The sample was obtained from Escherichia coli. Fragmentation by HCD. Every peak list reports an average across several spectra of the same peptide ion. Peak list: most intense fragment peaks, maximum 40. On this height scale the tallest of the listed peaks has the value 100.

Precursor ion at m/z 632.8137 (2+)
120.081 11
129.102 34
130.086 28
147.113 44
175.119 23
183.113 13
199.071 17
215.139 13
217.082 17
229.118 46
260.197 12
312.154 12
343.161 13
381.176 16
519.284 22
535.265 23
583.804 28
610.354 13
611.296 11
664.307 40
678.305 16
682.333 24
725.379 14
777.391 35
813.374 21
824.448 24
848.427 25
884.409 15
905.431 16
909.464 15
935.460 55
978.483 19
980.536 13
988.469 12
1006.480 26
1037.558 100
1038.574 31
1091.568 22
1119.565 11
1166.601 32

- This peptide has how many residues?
  11 residues long.

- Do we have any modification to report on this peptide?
  Yes, the following: carbamidomethylation on C10.

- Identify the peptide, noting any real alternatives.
  ESISAIESLC[+57.0215]R (confidence 99%)

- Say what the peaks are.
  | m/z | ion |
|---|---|
| 175.12 | y1 |
| 199.07 | b2-H2O |
| 217.08 | b2 |
| 312.15 | b3-H2O |
| 535.27 | y4 |
| 664.31 | y5 |
| 777.39 | y6 |
| 848.43 | y7 |
| 935.46 | y8 |

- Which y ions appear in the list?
  y1, y4, y5, y6, y7 and y8.

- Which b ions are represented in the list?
  b2.